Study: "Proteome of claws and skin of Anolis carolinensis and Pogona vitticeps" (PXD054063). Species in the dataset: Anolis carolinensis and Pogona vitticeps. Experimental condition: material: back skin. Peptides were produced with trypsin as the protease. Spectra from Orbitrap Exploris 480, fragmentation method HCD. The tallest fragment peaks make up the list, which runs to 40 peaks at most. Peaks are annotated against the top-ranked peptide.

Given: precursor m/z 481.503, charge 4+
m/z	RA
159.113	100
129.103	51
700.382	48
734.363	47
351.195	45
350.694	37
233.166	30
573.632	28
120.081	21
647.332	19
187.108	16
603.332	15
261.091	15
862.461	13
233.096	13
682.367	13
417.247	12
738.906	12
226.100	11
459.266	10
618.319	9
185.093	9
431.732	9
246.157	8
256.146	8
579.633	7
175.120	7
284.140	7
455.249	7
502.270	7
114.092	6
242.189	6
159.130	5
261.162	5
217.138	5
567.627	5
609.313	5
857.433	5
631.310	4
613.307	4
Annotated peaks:
y1	175.120
y2	246.157
y4	459.266
y6	647.332
y7	734.363
y8	862.461
y8(2+)	431.732
y11(2+)	618.319
y12(2+)	682.367
y12(3+)	455.249
y13(2+)	738.906
y15(3+)	579.633
b2	187.108
y11-18(2+)	609.313
a2	159.113
internal EM-28	233.096
internal LK	242.189
internal EM	261.091
internal EMLK	502.270
Likeliest peptide: SVEMLKEMIKSGMNVAR
Estimated probability: 0.99
Formula: C80H143N23O25S3
Theoretical neutral mass: 1921.9788 Da
Share of listed intensity explained: 47%
Bonds covered: 10 of 16
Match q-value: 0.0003
Measured neutral mass: 1921.983 Da
Residues the ladder does not order: S1-V2, E3-M4, E7-I9, G12-M13, N14-V15